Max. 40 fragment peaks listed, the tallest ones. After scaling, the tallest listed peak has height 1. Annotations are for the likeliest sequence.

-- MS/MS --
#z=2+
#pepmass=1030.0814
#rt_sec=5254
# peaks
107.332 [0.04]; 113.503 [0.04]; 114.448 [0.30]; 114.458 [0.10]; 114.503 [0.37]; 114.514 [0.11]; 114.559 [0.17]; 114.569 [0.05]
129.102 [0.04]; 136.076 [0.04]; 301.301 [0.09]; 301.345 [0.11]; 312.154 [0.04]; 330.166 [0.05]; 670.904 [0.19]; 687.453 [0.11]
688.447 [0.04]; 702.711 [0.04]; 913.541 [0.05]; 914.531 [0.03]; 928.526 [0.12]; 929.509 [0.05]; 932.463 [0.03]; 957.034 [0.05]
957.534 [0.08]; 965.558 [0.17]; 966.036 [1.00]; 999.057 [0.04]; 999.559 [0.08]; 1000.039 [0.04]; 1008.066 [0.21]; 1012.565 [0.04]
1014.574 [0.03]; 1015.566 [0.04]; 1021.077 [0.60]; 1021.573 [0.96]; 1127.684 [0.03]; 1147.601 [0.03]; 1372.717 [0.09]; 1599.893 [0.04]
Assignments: 687.453 y6 | 913.541 y8 +PE | 1014.574 y9 +T | 1127.684 y10 +I | 670.904 y12^2 +GR | 965.558 y17^2 | 330.166 b3 +ESL | 1372.717 b12 | 928.526 b16^2 | 957.034 b17^2 +G | 129.102 y1-18 | 1599.893 y14-17 | 312.154 b3-18 | 1021.077 prec-18^2 | 1021.573 prec-17^2 | 957.534 b17^2 isotope
Potential peptides:
#1 ESLLFEGRITPELLTRGK [0.99]
PTMs: none
Chemical formula: C92H155N25O28
Explained intensity: 46%
Cleavages seen: 9 of 17
From protein: Hexokinase-1 (Hk1, P17710)
Protein positions: 372-389
Precursor neutral mass: 2058.148 Da
Stretches of unproven order: S2-L3, L4-E6, G7-R8, P11-E12, L13-R16

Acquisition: Sample from Mus musculus. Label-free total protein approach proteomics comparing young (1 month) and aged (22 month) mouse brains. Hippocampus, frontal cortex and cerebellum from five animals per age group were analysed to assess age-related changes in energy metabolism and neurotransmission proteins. Peptides were generated by digestion with trypsin. Run on Q Exactive HF, fragmented with HCD.